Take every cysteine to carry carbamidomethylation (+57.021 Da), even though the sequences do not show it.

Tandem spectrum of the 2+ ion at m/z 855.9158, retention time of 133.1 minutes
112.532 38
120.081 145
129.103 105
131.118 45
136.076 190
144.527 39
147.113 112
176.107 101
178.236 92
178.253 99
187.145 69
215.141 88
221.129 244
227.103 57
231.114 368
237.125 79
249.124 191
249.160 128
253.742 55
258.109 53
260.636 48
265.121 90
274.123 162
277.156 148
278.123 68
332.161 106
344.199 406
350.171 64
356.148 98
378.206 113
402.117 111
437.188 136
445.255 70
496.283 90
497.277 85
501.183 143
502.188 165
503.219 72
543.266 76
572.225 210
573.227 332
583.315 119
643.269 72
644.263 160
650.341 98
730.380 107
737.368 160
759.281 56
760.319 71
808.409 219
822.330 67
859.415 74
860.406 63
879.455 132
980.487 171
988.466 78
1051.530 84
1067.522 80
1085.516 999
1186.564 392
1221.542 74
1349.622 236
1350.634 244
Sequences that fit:
* FTLYTPEEFSSYVK (99%)
Mods: none; Precursor mass error: -1.1 ppm; Matched intensity: 60%; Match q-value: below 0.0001; Precursor neutral mass: 1709.817 Da; Stretches of unproven order: F1-T2, S11-V13
Marked peaks: 120.081 -> F immonium, 129.103 -> y1-H2O, 136.076 -> Y immonium, 147.113 -> y1, 187.145 -> int TL-CO, 215.141 -> int TL, 221.129 -> a2, 227.103 -> int PE, 231.114 -> b2-H2O, 237.125 -> int YT-CO, 249.124 -> b2, 249.160 -> int LY-CO, 265.121 -> int YT, 277.156 -> int LY, 332.161 -> int SYV-H2O, 344.199 -> b3-H2O, 350.171 -> int SYV, 356.148 -> int PEE, 378.206 -> int TLY, 496.283 -> y4, 543.266 -> y9²⁺, 583.315 -> y5, 730.380 -> y6, 859.415 -> y7, 988.466 -> y8, 1067.522 -> y9-H2O, 1085.516 -> y9, 1186.564 -> y10, 1349.622 -> y11, 1350.634 -> y11 13C

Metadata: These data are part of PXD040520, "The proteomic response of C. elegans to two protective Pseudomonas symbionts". Organism of origin: Caenorhabditis elegans. Recorded for this sample: material: whole body; genotype: wild type; treatment: Escherichia coli OP50 (control); time: 12 h post L4 (young adult); medium: peptone-free medium plates. Digest: trypsin. Tandem mass spectra were obtained on Orbitrap Fusion Lumos by means of HCD fragmentation.